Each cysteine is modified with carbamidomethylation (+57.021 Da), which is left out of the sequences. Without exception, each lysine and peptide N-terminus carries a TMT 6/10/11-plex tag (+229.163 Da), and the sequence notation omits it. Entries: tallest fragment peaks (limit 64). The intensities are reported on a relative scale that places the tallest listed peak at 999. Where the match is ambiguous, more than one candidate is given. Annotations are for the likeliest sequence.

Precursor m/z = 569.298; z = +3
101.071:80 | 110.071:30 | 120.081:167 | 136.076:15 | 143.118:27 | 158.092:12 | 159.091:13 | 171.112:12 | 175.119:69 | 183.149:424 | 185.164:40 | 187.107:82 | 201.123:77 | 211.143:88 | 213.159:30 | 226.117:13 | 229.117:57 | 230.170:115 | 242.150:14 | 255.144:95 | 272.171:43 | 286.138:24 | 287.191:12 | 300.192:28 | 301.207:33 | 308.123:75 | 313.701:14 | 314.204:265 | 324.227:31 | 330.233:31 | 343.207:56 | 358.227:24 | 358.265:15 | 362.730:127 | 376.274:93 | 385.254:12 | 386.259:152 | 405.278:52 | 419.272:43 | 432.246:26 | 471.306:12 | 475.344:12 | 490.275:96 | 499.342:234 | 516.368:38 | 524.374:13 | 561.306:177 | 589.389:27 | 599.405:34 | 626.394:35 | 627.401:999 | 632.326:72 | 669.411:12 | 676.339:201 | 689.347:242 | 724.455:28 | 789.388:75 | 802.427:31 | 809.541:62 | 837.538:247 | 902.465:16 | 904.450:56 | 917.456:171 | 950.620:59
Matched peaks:
| m/z | ion |
|---|---|
| 175.119 | y1 |
| 272.171 | y2 |
| 343.207 | y3 |
| 490.275 | y4 |
| 676.339 | y6 |
| 904.450 | y8 |
| 301.207 | b1 |
| 432.246 | b2 |
| 632.326 | b4 |
| 689.347 | b5 |
| 802.427 | b6 |
| 917.456 | b7 |
| 158.092 | y1-NH3 |
| 255.144 | y2-NH3 |
| 242.150 | int(AGL) |
| 286.138 | int(GLD) |
| 120.081 | F immonium |
| 230.170 | intact tag |
First choice: AMEAGLDIDAFAPR - high
Calculated mass: 1704.8708 Da | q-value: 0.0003 | Observed mass: 1704.872 Da | Residues whose order the peaks leave open: E3-A4, D9-A10

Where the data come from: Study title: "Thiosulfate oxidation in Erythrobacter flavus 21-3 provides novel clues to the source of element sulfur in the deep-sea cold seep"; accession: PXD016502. Origin (species): Qipengyuania flava. Recorded for this sample: strain: 21-3; genome: CP032228; material: cells; genotype: wild type; medium: 2216E marine broth in artificial seawater. Proteolysis: trypsin. Peptides were fragmented with HCD and the spectra were recorded on Q Exactive Plus.